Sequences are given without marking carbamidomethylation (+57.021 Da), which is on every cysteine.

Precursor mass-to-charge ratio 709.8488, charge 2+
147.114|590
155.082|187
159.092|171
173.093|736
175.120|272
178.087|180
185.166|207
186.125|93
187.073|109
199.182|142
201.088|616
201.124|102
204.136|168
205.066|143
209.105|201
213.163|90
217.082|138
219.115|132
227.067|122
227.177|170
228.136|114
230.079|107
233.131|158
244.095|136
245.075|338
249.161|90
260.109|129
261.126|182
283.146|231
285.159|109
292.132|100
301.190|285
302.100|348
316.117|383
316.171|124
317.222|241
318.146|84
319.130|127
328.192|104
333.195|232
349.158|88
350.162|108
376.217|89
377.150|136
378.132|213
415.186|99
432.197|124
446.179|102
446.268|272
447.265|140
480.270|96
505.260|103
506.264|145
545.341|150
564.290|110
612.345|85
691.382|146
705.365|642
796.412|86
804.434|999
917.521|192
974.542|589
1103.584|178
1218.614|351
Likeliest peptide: AEDEGIVCVEGIK
How sure: almost certain
Mods: only the fixed ones; Chemical formula: C59H99N15O23S; Calculated monoisotopic mass: 1417.6759 Da; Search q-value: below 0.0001; Measured neutral mass: 1417.683 Da; Residues whose order the peaks leave open: A1-E2, C8-V9, G11-I12
Annotation: 147.11 = y_1 | 173.09 = a_2 | 185.17 = IV-CO internal | 187.07 = EG internal | 201.09 = b_2 | 213.16 = IV internal | 260.11 = VC internal | 302.10 = DEG internal | 316.12 = b_3 | 317.22 = y_3 | 415.19 = DEGI internal | 446.27 = y_4 | 705.37 = y_6 | 804.43 = y_7 | 917.52 = y_8 | 974.54 = y_9 | 1103.58 = y_10 | 1218.61 = y_11

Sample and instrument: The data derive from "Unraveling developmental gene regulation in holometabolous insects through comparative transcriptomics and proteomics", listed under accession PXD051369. This sample is of Bombyx mori origin. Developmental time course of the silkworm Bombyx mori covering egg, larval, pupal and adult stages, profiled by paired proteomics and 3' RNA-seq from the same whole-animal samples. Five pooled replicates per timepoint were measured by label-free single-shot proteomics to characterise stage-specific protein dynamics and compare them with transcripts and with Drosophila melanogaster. Conditions of this sample: material: whole animal; time: egg, freshly laid (white); stage: egg. Cleaved with trypsin. Setup: Orbitrap Exploris 480, HCD.